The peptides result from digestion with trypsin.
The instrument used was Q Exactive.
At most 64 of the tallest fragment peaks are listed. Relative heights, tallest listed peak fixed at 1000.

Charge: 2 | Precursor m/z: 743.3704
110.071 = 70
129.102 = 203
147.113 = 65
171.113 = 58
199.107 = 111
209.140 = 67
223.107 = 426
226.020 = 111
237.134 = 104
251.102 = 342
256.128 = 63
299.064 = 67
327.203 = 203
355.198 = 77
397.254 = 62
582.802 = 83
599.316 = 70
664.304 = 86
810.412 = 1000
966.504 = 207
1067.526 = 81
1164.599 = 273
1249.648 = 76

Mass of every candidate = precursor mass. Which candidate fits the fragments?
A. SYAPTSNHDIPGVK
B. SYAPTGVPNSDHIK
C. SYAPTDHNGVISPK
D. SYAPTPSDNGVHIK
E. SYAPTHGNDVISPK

It's B: SYAPTGVPNSDHIK.

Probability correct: 99%
Fragment assignments: 110.071 immonium H, 129.102 y1-H2O, 147.113 y1, 171.113 int PT-CO, 199.107 int PT, 223.107 a2, 251.102 b2, 256.128 int PTG, 355.198 int PTGV, 397.254 y3, 582.802 y11^2, 599.316 y5, 664.304 int PNSDHI, 810.412 y7, 966.504 y9, 1164.599 y11